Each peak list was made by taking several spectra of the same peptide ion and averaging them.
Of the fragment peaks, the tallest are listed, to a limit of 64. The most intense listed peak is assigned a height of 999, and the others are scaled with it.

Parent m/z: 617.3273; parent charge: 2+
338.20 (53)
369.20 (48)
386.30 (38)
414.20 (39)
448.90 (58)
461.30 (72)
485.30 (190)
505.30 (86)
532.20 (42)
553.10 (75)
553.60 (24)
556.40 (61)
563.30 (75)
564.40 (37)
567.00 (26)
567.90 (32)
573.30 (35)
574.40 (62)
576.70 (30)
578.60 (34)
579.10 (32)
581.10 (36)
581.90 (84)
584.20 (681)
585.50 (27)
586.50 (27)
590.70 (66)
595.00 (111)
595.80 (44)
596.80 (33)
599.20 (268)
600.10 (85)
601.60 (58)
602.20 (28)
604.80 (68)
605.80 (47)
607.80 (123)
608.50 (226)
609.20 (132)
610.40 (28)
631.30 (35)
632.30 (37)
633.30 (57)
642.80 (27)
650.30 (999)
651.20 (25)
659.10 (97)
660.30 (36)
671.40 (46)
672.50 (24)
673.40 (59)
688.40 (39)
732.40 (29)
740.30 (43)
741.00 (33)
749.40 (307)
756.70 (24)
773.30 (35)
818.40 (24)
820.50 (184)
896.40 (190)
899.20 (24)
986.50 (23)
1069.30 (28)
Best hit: Q(-17.03)IIFVSNNSTK (prob. 99%)
Modifications: cyclisation to pyroglutamate on Q1 | Molecular formula: C55H88N14O18 | Cleavages seen: 6 of 10 | Protein: 4-nitrophenylphosphatase (pho2, Q00472)
Peak identities: y5 at 563.30, y6 at 650.30, y7 at 749.40, y8 at 896.40, y9++ at 505.30, b3 at 338.20, b4 at 485.30, b5 at 584.20, b6 at 671.40, b9 at 986.50, y6-H2O at 632.30, y6-NH3 at 633.30, y7-NH3 at 732.40, precursor-H2O++ at 608.50, precursor-NH3++ at 609.20, y5 isotope at 564.40, y6 isotope at 651.20, b6 isotope at 672.50

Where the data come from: organism=Schizosaccharomyces pombe. Fragmented by CID. Expect fragment mass errors of up to 0.5 m/z.